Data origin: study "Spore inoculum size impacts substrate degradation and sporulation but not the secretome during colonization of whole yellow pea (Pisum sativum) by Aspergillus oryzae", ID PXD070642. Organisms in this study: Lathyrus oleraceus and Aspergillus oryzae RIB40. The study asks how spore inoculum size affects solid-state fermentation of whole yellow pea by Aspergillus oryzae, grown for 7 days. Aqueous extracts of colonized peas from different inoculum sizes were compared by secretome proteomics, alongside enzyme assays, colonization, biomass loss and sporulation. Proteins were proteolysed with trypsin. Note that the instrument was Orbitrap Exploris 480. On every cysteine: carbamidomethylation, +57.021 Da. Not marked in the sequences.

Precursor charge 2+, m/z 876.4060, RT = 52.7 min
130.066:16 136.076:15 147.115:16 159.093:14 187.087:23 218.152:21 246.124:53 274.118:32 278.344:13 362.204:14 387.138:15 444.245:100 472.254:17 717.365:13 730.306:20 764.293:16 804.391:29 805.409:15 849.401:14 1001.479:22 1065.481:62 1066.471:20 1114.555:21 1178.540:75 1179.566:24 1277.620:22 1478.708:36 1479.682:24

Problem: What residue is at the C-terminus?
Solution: Lysine (K)

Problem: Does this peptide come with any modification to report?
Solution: Yes, the following: oxidation on M9.

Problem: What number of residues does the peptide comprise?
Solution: Residue count: 16.

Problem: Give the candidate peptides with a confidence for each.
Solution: SWGGSVINM(+15.99)SCLPEAK - 0.99

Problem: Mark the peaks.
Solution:
ion	m/z
y1	147.115
imm W	159.093
y2	218.152
a2	246.124
b2	274.118
y4	444.245
y6	717.365
y7	804.391
y9-CH4SO	1001.479
y9	1065.481
y10-CH4SO	1114.555
y10	1178.540
y11	1277.620
y14	1478.708

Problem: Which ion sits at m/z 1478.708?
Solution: m/z 1478.708 is identified as y14, representing the last 14 residues (GGSVINMSCLPEAK), charge 1+.

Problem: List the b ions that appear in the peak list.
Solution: b2.

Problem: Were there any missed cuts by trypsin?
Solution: None.